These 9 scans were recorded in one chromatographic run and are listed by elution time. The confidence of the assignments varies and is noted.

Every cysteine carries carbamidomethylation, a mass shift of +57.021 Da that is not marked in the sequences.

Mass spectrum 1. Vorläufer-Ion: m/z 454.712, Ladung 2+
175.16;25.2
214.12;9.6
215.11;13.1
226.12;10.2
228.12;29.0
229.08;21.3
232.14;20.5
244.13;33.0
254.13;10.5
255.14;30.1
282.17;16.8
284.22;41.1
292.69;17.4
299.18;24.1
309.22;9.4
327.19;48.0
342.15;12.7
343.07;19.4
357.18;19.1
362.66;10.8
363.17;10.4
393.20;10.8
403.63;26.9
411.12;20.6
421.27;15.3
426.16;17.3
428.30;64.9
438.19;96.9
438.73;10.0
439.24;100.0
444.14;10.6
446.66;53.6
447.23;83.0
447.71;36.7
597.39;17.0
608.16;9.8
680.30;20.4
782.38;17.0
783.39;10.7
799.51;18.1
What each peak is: -
Hits: unknown

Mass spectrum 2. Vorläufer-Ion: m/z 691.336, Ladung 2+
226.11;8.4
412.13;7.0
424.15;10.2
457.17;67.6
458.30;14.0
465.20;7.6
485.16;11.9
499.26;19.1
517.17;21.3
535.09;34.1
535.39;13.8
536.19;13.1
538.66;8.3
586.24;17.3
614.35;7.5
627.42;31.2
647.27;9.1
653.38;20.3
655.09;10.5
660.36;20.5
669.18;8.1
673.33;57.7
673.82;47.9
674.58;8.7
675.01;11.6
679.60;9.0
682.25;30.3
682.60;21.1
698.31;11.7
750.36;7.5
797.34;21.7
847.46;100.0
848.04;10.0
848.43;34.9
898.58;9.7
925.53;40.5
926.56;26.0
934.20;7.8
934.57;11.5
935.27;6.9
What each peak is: {"457.17": "y(4)", "653.38": "y(6) +PV", "750.36": "y(7) +P", "847.46": "y(8) +P", "934.57": "y(9) +S", "535.09": "b(6)", "925.53": "b(10)", "517.17": "b(6)-H2O", "614.35": "b(7)-H2O", "682.25": "prec-H2O^2+", "458.30": "y(4) 13C", "926.56": "b(10) 13C"}
Hits:
1. ADSSSSPPPVPNAR (90%)
Intensity explained: 46%
Order taken from the database: A1-S5, P9-V10, P11-R14

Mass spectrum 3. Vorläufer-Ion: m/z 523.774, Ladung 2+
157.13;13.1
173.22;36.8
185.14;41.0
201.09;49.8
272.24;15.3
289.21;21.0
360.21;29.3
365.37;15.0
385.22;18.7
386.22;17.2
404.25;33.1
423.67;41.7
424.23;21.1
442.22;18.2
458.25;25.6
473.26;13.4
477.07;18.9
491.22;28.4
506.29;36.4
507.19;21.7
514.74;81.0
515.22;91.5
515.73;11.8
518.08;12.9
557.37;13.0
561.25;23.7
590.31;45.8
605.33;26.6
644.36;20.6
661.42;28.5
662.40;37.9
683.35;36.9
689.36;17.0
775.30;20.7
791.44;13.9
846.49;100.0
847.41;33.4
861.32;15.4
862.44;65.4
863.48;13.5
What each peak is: {"477.07": "y(5)", "605.33": "y(6) +Q", "775.30": "y(8) +GL", "846.49": "y(9) +A", "423.67": "y(9)^2+", "201.09": "b(2) +SI", "272.24": "b(3) +A", "442.22": "b(5) +GL", "424.23": "b(5)-H2O", "173.22": "a(2)", "514.74": "prec-H2O^2+", "847.41": "y(9) 13C"}
Hits:
1. SIAGLQGDSAK (65%)
2. anything else (35%)

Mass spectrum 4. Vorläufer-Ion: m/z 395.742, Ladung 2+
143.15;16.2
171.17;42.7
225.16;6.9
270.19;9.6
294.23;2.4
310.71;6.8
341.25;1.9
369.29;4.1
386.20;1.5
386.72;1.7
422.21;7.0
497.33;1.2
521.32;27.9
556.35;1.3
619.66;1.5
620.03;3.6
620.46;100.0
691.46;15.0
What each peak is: {"294.23": "y(2) +FK", "422.21": "y(3) +Q", "521.32": "y(4) +V", "620.46": "y(5) +V", "310.71": "y(5)^2+", "691.46": "y(6) +A", "171.17": "b(2) +VA", "270.19": "b(3) +V", "369.29": "b(4) +V", "497.33": "b(5) +Q", "143.15": "a(2)"}
Hits:
1. VAVVQFK (95%)
Intensity explained: 93%
Order taken from the database: F6-K7

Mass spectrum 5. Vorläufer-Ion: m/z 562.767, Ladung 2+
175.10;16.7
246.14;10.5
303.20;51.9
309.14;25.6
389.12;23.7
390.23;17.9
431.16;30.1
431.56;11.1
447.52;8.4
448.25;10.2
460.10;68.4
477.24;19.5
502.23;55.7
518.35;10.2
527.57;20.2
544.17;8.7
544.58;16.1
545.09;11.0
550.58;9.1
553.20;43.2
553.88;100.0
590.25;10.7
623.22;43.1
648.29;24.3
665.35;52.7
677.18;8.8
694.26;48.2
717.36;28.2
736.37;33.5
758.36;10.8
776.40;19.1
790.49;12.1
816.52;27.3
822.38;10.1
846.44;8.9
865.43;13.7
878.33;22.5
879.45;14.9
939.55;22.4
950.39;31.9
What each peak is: {"175.10": "y(1) +R", "390.23": "y(4) +GAS", "477.24": "y(5) +S", "590.25": "y(6) +L", "776.40": "y(8) +DA", "939.55": "y(9) +Y", "648.29": "b(6)", "950.39": "b(10)", "758.36": "y(8)-H2O", "717.36": "b(7)-H2O", "846.44": "b(9)-NH3", "553.88": "prec-H2O^2+"}
Hits:
1. NAYDALSGASR (95%)
Intensity explained: 31%
Order taken from the database: N1-A2, D4-A5, G8-S10

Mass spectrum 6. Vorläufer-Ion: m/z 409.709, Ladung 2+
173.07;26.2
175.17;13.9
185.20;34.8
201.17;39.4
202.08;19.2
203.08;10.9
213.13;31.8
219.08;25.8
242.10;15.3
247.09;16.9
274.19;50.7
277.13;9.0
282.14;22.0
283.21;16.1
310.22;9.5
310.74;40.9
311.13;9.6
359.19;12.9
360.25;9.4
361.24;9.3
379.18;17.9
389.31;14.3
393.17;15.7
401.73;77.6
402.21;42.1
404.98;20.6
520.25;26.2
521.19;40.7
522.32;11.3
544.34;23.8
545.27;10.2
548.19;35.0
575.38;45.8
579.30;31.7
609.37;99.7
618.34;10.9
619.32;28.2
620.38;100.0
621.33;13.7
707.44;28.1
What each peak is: {"175.17": "y(1) +R", "274.19": "y(2) +V", "575.38": "y(4) +DW", "173.07": "b(2) +TA", "359.19": "b(4) +AD"}
Hits:
1. TAADWVR (80%)
2. anything else (20%)

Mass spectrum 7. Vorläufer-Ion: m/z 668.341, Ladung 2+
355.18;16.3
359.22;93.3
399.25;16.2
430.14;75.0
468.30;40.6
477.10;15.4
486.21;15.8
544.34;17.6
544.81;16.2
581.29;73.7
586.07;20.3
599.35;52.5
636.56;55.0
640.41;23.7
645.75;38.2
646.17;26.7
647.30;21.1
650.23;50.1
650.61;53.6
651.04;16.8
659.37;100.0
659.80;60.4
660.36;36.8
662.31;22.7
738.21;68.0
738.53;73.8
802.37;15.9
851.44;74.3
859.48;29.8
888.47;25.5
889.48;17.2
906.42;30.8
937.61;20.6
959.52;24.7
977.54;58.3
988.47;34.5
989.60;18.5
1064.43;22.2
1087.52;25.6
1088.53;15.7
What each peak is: {"359.22": "y(3) +PDK", "430.14": "y(4) +A", "859.48": "y(9)", "988.47": "y(10) +E", "1087.52": "y(11) +V", "544.34": "y(11)^2+", "477.10": "b(4)", "906.42": "b(9)", "977.54": "b(10) +A", "888.47": "b(9)-H2O", "959.52": "b(10)-H2O", "659.37": "prec-H2O^2+", "889.48": "b(9)-H2O 13C", "989.60": "y(10) 13C", "1088.53": "y(11) 13C"}
Hits:
1. FTVESTGALAPDK (80%)
2. anything else (20%)

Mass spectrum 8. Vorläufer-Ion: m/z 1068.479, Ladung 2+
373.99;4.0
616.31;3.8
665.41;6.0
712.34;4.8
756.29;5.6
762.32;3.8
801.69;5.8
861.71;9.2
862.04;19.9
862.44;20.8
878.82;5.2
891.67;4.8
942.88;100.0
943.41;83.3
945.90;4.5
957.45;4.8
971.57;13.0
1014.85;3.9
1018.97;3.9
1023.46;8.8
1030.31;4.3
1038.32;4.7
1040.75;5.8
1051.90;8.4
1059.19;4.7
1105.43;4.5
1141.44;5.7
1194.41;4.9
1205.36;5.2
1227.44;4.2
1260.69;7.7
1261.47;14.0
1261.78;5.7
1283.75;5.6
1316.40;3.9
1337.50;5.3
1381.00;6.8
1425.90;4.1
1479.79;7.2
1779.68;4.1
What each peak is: -
Hits: no reliable match

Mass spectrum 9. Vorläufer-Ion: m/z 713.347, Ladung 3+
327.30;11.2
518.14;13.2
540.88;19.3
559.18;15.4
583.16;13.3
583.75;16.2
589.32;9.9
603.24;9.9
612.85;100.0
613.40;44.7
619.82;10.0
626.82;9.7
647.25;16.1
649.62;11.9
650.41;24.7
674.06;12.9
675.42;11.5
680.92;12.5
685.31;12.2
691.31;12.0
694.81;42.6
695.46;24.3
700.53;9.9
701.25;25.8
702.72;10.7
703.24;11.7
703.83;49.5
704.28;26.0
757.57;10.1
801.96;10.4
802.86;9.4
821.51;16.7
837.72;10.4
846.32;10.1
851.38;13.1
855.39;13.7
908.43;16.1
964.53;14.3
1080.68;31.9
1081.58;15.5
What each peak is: {"518.14": "y(5)", "647.25": "y(6) +E", "821.51": "y(8) +SS", "908.43": "y(9) +S", "855.39": "y(16)^2+", "559.18": "b(10)^2+", "703.24": "b(13)^2+ +LSS", "801.96": "b(15)-H2O^2+", "846.32": "b(16)^2+ or y(16)-H2O^2+"}
Hits:
1. VDLTAGEHFFLSSSEAQTAK (90%)
Intensity explained: 16%
Order taken from the database: V1-T4, A5-F10, A16-K20

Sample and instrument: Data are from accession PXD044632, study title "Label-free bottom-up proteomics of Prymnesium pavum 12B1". The sample was sourced from Prymnesium parvum. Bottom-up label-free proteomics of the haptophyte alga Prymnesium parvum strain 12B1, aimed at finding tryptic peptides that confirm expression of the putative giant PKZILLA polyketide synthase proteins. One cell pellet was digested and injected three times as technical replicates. Experimental condition: strain: 12B1; material: lyophilized cell pellet; extract: tryptic peptides (urea/SDS lysate). Proteolytic enzyme: trypsin. The instrument was Orbitrap Fusion, and the fragmentation method was CID. Fragment tolerance: 0.5 m/z.